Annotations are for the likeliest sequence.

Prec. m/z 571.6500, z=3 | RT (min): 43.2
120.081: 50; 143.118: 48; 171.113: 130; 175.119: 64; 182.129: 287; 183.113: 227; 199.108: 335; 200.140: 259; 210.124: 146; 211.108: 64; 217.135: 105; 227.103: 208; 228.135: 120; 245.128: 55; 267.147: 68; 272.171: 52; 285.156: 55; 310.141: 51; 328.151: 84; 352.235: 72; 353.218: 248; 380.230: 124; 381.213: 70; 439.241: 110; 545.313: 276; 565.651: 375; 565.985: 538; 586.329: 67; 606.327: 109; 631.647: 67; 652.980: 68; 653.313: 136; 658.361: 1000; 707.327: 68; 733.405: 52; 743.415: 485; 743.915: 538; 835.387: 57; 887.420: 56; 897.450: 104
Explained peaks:
175.12 → y1
272.17 → y2
586.33 → y5
733.41 → y6
545.31 → y9^2+
658.36 → y11^2+
743.42 → y13^2+
228.14 → b2
285.16 → b3
210.12 → b2-H2O
211.11 → b2-NH3
267.15 → b3-H2O
380.23 → b4-H2O
381.21 → b4-NH3
606.33 → b6-H2O
200.14 → a2
565.65 → p-H2O^3+
143.12 → internal-GL-CO
171.11 → internal-GL
199.11 → internal-PE-CO
227.10 → internal-PE
120.08 → imm F
565.99 → p-H2O^3+ iso1
743.92 → y13^2+ iso1
Top candidate: QVGLPESRIFTVNPR
Probability: 90%
Next best: n/a
Precursor error: -5.1 ppm
Measured neutral mass: 1711.928 Da

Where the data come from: The sample originates from Homo sapiens. The sample was digested using trypsin. Fragmented using HCD.